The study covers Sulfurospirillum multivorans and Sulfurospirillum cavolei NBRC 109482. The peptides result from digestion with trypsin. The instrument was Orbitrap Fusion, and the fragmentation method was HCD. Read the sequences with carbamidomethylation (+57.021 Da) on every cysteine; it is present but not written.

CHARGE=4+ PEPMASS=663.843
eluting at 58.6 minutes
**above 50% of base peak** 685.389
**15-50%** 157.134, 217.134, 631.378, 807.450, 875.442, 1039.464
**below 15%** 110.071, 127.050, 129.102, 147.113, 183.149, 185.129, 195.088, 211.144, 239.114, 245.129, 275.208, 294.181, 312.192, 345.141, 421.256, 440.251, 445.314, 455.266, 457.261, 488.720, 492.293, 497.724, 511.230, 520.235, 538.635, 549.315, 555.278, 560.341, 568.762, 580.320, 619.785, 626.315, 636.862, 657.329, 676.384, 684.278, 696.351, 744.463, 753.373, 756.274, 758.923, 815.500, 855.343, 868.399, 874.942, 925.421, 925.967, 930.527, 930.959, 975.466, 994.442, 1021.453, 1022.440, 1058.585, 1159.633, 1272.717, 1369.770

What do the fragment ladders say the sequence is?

Precursor m/z 663.843 at 4+ works out to 2651.343 Da neutral mass.

y-ion series, C-terminus onward, starting at 19.018 (water plus a proton):
y1 147.113: +128.095 = K
y2 275.208: +128.095 = K
y4 445.314: +170.106 = perhaps A + V, or G + L/I (order unknown)
y5 560.341: +115.027 = D
y6 631.378: +71.037 = A
y7 744.463: +113.085 = L/I
y8 815.500: +71.037 = A
y9 930.527: +115.027 = D
y10 1058.585: +128.058 = Q
y11 1159.633: +101.048 = T
y12 1272.717: +113.084 = L/I
y13 1369.770: +97.053 = P
Gap from the last y ion to MH+: 1282.58 = an unassigned stretch

Beginning at a proton (1.007), read the b ions from the N-terminus:
b2 185.129: +184.122 = perhaps A + L/I (order unknown)
b4 421.256: +236.127 = perhaps H + V (order unknown)
b5 492.293: +71.037 = A
b6 549.315: +57.022 = G
b7 696.351: +147.036 = M(+15.99)
b8 753.373: +57.022 = G
b9 868.399: +115.026 = a gap consistent with D
b10 925.421: +57.022 = G
b11 1039.464: +114.043 = N

The complement of y 1369.770 lies 244.12 from b 1039.464: perhaps F + P, or L/I + M (order unknown)

That gives [184.122 Da][236.127 Da]AGM(ox)G[115.026 Da]GN[244.12 Da]PLTQDALAD[170.106 Da]KK; these steps do not settle the rest. Any L could be I.

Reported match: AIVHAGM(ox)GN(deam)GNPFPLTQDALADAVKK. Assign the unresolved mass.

AI accounts for the 184.122 gap (calc. 184.121).
VH accounts for the 236.127 gap (calc. 236.127).
N(deam) accounts for the 115.026 gap (calc. 115.027).
PF accounts for the 244.12 gap (calc. 244.121).
AV accounts for the 170.106 gap (calc. 170.106).
Total: 2651.338 Da calculated, 2651.343 Da from the precursor.

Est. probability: 0.98
Matched peaks:
imm(H)	110.07
y1-H2O	129.10
y1	147.11
a2	157.13
internal-PL-CO	183.15
b2	185.13
internal-PL	211.14
internal-PF-CO	217.13
internal-PF	245.13
y2	275.21
internal-PLT-H2O	294.18
internal-PLT	312.19
internal-TQD	345.14
b4	421.26
internal-PLTQ	440.25
y4	445.31
internal-PFPL	455.27
y13^3	457.26
b5	492.29
b11-H2O^2	511.23
b11^2	520.24
y15^3	538.64
b6	549.32
internal-PLTQD	555.28
y5	560.34
b12^2	568.76
y11^2	580.32
internal-PLTQDA	626.32
y6	631.38
y12^2	636.86
y13-H2O^2	676.38
y13^2	685.39
b7	696.35
y7	744.46
b8	753.37
y14^2	758.92
y15^2	807.45
y8	815.50
b9	868.40
b10	925.42
y9	930.53
b11-CH4SO	975.47
b11-H2O	1021.45
b11-NH3	1022.44
b11	1039.46
y10	1058.59
y11	1159.63
y12	1272.72
y13	1369.77